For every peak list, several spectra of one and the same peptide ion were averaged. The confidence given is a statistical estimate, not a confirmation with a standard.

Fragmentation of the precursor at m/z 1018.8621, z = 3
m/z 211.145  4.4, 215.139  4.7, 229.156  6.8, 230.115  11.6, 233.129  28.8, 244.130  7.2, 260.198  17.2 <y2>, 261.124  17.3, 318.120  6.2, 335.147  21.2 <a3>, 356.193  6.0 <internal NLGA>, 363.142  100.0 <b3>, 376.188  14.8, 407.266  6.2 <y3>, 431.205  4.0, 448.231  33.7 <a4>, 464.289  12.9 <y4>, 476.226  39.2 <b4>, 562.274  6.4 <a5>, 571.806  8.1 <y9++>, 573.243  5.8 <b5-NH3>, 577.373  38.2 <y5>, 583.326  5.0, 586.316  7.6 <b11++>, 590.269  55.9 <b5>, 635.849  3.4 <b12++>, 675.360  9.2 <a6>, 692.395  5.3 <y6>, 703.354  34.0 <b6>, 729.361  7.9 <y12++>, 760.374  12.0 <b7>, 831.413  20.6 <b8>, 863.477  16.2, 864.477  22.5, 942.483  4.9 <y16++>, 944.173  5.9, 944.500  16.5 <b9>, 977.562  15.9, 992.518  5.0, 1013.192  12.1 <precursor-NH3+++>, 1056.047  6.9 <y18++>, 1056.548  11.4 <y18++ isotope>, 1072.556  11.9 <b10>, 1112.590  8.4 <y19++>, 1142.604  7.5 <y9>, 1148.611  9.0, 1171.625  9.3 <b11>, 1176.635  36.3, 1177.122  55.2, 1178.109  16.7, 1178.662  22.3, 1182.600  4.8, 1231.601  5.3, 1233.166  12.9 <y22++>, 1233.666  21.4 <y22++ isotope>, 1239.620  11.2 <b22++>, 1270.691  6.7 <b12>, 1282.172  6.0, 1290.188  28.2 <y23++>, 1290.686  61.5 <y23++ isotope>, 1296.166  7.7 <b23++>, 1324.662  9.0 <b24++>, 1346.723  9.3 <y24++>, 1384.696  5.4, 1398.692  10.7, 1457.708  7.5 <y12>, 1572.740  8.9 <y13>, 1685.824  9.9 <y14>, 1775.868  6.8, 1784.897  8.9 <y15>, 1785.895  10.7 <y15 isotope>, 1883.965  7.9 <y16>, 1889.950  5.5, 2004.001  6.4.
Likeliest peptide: Q[-17.0265]NHINLGAIQVVVLDEADRMYDLGFIK, 99%
Molecular formula: C137H216N36O41S
Theoretical neutral mass: 3053.5644 Da
Share of listed intensity explained: 67%
Protein's organism: Escherichia coli
Order not shown by the fragments: Q1-H3, E16-D18, R19-Y21, I26-K27

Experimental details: Material from Escherichia coli was analysed. These are HCD spectra.